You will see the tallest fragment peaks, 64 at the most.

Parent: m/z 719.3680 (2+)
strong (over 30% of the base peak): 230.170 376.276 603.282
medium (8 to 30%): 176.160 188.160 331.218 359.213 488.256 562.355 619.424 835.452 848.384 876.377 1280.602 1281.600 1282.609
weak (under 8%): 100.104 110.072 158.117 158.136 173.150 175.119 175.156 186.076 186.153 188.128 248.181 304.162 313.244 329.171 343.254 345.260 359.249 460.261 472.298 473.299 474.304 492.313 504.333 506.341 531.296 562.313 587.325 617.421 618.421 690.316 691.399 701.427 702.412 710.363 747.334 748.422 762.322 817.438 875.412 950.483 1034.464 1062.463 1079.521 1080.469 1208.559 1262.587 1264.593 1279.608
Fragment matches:
* 376.276 = y1 +K[TMT6plex]
* 562.355 = y2 +W
* 691.399 = y3 +E
* 748.422 = y4 +G
* 835.452 = y5 +S
* 950.483 = y6 +D
* 1079.521 = y7 +E
* 359.213 = b1 +[TMT6plex]-E
* 488.256 = b2 +E
* 603.282 = b3 +D
* 690.316 = b4 +S
* 747.334 = b5 +G
* 876.377 = b6 +E
* 1062.463 = b7 +W
* 359.249 = y1-NH3
* 817.438 = y5-H2O
* 331.218 = a1
* 460.261 = a2
* 848.384 = a6
* 1034.464 = a7
* 710.363 = p-H2O 2+
* 230.170 = intact tag
Assignment: [TMT6plex]-EEDSGEWK[TMT6plex]
Confidence in the match: very high, 99%
Modifications: a TMT 6/10/11-plex tag on the N-terminus and a TMT 6/10/11-plex tag on K8
Elemental formula: C57[13C]8H98N12[15N]2O22
Monoisotopic mass: 1436.7189 Da
Precursor mass error: +1.8 ppm
Share of listed intensity explained: 63%
Cleavages seen: 7 of 7
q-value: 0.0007
Protein: Myomesin 2 (Myom2, Q14BI5)
Location: 853-860
Protein's organism: Mus musculus
Measured neutral mass: 1436.721 Da
Order not shown by the fragments: none

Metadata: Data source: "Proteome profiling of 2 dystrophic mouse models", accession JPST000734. The sample was prepared from Mus musculus. Protease: trypsin. Note that the data were acquired on Q Exactive with HCD fragmentation.